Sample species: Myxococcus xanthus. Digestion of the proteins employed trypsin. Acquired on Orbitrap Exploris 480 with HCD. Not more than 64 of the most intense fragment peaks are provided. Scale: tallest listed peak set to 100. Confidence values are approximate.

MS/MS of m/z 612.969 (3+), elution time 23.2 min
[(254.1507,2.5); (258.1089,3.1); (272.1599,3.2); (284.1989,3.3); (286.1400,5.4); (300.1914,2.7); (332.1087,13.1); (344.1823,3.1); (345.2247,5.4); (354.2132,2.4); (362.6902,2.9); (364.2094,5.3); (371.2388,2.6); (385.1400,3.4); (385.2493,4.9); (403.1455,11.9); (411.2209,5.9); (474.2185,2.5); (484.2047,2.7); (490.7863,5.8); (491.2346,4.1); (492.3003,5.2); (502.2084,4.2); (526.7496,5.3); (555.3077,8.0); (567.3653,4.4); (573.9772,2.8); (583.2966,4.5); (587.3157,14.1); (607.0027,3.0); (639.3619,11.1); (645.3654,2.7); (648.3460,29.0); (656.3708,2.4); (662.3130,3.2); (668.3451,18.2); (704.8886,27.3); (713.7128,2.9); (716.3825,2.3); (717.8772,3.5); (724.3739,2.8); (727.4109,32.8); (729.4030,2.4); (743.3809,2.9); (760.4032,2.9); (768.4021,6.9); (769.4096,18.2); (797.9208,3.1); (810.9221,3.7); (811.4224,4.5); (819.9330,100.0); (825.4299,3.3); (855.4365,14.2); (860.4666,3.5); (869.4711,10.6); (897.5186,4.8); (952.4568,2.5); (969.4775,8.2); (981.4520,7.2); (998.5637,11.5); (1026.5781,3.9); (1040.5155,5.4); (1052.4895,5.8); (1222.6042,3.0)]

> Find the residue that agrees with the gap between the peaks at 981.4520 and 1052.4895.
The gap equals 71.0375 and corresponds to alanine (A), which has a residue mass of 71.0371.

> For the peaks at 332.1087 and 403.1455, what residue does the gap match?
With a residue mass of 71.0371, alanine (A) matches the gap of 71.0368.

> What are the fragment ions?
y5: 587.32
y6: 724.37
y6++: 362.69
y7++: 411.22
y8: 981.45
y8++: 491.23
y9: 1052.49
y9++: 526.75
y10++: 583.30
y11: 1222.60
y12++: 668.35
y13++: 717.88
y15++: 810.92
b3: 332.11
b4: 403.15
b5: 502.21
b4-H2O: 385.14
b5-H2O: 484.20
a5: 474.22
internal-AVL: 284.20
internal-DAV: 286.14
y15++ 13C: 811.42

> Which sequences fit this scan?
SEDAVLGLAC[+57.0215]PHPLSDR - 0.99

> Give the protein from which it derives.
Uncharacterized protein (HNV28_29720, A0A7Y4MUB6), residues 64 to 80.

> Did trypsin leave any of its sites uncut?
The peptide contains none.

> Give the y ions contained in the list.
y5, y6, y7, y8, y9, y10, y11, y12, y13 and y15.